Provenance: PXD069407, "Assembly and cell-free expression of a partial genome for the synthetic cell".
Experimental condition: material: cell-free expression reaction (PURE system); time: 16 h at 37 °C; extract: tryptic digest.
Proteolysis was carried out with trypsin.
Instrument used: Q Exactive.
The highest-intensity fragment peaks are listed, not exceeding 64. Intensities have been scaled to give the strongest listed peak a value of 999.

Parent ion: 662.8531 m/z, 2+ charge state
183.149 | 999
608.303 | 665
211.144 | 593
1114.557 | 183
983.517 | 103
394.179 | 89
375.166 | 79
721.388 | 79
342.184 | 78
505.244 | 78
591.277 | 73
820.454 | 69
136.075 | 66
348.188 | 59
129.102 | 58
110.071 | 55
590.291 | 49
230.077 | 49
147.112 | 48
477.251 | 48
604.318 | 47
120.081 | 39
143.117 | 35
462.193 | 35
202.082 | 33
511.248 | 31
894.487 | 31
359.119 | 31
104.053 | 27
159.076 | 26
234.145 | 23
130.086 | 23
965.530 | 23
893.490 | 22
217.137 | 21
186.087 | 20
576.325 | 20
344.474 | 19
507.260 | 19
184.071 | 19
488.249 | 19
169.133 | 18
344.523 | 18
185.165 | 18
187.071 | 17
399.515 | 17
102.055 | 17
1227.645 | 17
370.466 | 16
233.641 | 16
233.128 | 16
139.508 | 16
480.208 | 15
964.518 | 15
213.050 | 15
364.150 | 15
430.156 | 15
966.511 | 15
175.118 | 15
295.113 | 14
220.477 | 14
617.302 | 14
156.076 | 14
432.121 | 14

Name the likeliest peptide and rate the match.
1. PIMYVLPYNSK (confidence 99%)

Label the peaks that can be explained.
104.053 is immonium M; 129.102 is y1-H2O; 130.086 is y1-NH3; 136.075 is immonium Y; 147.112 is y1; 183.149 is a2; 184.071 is int. NS-H2O; 202.082 is int. NS; 211.144 is b2; 234.145 is y2; 295.113 is int. MY; 342.184 is b3; 348.188 is y3; 375.166 is int. PYN; 394.179 is int. MYV; 477.251 is a4; 488.249 is int. LPYN; 505.244 is b4; 507.260 is int. IMYV; 511.248 is y4; 590.291 is y5-H2O; 591.277 is y5-NH3; 604.318 is b5; 608.303 is y5; 721.388 is y6; 820.454 is y7; 983.517 is y8; 1114.557 is y9; 1227.645 is y10

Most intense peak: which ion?
You are looking at a2 at m/z 183.149, which corresponds to the first 2 residues (PI), charge 1+, minus CO.

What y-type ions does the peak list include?
y1, y2, y3, y4, y5, y6, y7, y8, y9 and y10.

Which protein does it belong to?
Glycerol-3-phosphate acyltransferase (plsB, P58130, Escherichia coli), residues 40 to 50.

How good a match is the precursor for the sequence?
The m/z calculates to 662.8521, so the error is +1.5 ppm.